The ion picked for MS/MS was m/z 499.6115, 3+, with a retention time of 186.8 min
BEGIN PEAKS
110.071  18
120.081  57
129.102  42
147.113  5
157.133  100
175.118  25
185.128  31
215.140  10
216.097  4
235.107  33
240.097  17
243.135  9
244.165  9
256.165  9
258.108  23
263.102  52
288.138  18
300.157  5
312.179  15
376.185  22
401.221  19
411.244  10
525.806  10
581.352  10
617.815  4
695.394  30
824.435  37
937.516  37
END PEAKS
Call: ALDFLLENGLVHR 0.99
Mods: none | Formula: C68H109N19O19 | Theoretical neutral mass: 1495.8147 Da | Precursor mass error: -1.4 ppm | From protein: Ferric uptake regulation protein (fur, Q88RL0) | Residues: 78-90 | Taxon: Pseudomonas putida | Observed mass: 1495.813 Da | Order not fixed by the main ion series: A1-L2, G9-L10
Fragment matches: immonium H 110.07; immonium F 120.08; a2 157.13; y1 175.12; b2 185.13; internal LE-CO 215.14; internal DF-CO 235.11; internal LE 243.14; internal DF 263.10; b3 300.16; y2 312.18; internal LDF 376.19; y3 411.24; y9++ 525.81; y5 581.35; y6 695.39; y7 824.44; y8 937.52

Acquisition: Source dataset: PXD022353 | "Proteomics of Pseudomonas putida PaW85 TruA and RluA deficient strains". The analysed material came from Pseudomonas putida KT2440. Recorded for this sample: strain: PaW85 (KT2440 isogenic); material: whole cells; genotype: rluA deletion; medium: M9 glucose + casamino acids; time: mid-log phase. The digesting enzyme was trypsin. MS instrument: LTQ Orbitrap XL.